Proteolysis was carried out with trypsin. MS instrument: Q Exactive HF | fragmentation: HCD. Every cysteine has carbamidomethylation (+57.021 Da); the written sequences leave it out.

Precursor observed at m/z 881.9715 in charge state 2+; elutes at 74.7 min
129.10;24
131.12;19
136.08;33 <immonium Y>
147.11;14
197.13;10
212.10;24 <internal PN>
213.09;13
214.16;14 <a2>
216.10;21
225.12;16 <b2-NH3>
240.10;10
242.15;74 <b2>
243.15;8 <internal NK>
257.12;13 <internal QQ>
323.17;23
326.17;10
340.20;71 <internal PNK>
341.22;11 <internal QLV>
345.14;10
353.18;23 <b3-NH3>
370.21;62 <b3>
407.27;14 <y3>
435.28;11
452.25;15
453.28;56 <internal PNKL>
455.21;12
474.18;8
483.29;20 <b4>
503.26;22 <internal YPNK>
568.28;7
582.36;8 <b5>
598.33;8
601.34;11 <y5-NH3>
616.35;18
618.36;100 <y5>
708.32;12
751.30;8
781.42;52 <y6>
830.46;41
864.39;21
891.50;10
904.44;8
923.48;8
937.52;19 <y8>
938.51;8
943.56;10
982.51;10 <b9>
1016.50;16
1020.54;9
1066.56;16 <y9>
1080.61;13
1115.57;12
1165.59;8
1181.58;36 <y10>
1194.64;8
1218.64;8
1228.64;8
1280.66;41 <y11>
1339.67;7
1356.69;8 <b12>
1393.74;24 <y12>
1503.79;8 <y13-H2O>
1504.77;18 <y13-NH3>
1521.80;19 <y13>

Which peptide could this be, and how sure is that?
IQQLVDEGVYPNKLF, probability 99%